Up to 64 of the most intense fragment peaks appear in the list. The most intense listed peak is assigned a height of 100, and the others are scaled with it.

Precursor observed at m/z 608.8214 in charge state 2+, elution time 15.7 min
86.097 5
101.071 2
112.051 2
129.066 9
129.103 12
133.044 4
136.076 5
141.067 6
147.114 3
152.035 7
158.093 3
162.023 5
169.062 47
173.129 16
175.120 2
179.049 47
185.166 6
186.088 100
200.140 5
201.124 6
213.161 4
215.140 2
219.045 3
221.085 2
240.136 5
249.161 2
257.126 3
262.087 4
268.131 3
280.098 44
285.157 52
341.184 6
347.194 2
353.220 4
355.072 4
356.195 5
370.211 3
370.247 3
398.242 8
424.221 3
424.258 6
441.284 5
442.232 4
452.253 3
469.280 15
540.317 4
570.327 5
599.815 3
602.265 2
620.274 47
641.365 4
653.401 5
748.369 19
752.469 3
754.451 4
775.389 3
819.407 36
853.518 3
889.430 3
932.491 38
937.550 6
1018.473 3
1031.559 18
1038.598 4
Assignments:
mz,ion
86.097,Imm-L/I
101.071,Imm-Q
133.044,Imm-C(cam)
158.093,a2
169.062,b2-NH3
173.129,internal-VT-CO
179.049,y1
185.166,internal-VL-CO
186.088,b2
200.140,internal-AK
201.124,internal-VT
213.161,internal-VL
262.087,y2-H2O
268.131,b3-NH3
280.098,y2
285.157,b3
341.184,internal-PGSV
370.211,internal-KPGS
370.247,a4
398.242,b4
441.284,a5
442.232,internal-PGSVT
452.253,b5-NH3
469.280,b5
599.815,p-H2O++
602.265,y6-H2O
620.274,y6
748.369,y7
819.407,y8
932.491,y9
937.550,b10
1031.559,y10
1038.598,b11
First choice: GQVLAKPGSVTC[Carbamidomethyl]
Match confidence: secure, 99%
Mods: carbamidomethylation on C12
Elemental formula: C51H89N15O17S
Theoretical neutral mass: 1215.6282 Da
Mass error: +0.1 ppm
Share of listed intensity explained: 81%
Bond coverage: 7 of 11
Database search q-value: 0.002
Measured neutral mass: 1215.628 Da
Stretches of unproven order: G1-Q2, P7-V10

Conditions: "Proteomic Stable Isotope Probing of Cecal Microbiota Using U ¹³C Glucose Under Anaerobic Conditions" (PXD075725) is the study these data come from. Recorded for this sample: organism: mouse cecal microbiota; treatment: 100% U-13C glucose labelling; medium: deoxygenated M9 medium with 0.3 g/L sodium thioglycolate; setting: anaerobic incubation. The enzyme used for digestion was trypsin. Precursors were fragmented using HCD; instrument: Orbitrap Fusion Lumos.